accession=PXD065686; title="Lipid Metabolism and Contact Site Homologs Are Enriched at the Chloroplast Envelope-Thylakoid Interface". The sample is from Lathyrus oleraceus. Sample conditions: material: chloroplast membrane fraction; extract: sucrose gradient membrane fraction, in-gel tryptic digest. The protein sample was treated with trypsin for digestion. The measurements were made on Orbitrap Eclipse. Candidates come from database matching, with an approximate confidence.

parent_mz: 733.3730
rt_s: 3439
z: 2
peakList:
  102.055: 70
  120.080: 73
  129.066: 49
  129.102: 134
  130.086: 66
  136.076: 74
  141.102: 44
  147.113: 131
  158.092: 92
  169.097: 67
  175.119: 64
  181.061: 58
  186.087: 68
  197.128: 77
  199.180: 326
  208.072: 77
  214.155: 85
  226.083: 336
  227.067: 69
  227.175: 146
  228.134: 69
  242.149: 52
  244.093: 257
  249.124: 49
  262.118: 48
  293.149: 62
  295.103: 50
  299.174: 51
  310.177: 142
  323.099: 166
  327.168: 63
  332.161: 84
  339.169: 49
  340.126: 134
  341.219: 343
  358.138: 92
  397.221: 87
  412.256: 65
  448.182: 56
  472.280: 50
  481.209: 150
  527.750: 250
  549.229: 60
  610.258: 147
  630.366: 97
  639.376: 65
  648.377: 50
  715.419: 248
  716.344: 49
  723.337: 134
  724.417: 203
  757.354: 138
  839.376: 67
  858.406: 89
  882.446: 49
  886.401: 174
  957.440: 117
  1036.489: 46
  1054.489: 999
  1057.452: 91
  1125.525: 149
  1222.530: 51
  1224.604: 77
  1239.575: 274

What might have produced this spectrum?
- LINAPAYIEC[Carbamidomethyl]SSK (99%)

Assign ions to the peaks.
147.11	y1
481.21	y4
610.26	y5
723.34	y6
886.40	y7
957.44	y8
1054.49	y9
527.75	y9 2+
1125.53	y10
1239.58	y11
227.18	b2
341.22	b3
412.26	b4
129.10	y1-H2O
130.09	y1-NH3
1036.49	y9-H2O
1222.53	y11-NH3
199.18	a2
141.10	int(AP-CO)
158.09	int(NA-CO)
169.10	int(AP)
186.09	int(NA)
228.13	int(IN)
299.17	int(INA)
332.16	int(PAY)
102.06	imm. E
136.08	imm. Y

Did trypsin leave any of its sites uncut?
Missed sites: 0.

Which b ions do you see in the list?
b2, b3 and b4.

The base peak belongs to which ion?
At m/z 1054.489 the ion is y9, which denotes the last 9 residues (PAYIECSSK), charge 1+.

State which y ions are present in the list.
y1, y4, y5, y6, y7, y8, y9, y10 and y11.